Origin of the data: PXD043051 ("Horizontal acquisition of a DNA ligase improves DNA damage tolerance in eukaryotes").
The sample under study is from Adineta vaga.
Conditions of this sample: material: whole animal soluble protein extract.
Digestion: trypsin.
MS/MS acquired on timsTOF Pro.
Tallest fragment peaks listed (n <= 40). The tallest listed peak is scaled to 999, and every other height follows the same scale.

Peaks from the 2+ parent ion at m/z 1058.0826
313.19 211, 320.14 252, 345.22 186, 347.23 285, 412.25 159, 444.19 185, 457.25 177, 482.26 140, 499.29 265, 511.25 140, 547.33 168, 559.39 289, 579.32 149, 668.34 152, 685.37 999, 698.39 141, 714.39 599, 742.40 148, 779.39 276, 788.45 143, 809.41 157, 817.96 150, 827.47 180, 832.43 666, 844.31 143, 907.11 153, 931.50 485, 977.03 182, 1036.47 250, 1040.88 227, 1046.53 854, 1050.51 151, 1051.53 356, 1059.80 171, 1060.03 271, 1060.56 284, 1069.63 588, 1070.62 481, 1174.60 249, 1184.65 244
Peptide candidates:
1) KLEQWFVDPVAQEVISVK, 90%
Mods: none; Formula: C99H155N23O28; Error: +4.5 ppm; Matched intensity: 40%; Bonds covered: 5 of 17; Precursor neutral mass: 2114.151 Da
Ions assigned: y10 = 1069.63, y11 +D = 1184.65, b4 = 499.29, b5 +W = 685.37, b6 +F = 832.43, b7 +V = 931.50, b8 +D = 1046.53, b4-NH3 = 482.26, b5-NH3 = 668.34, internal EQW = 444.19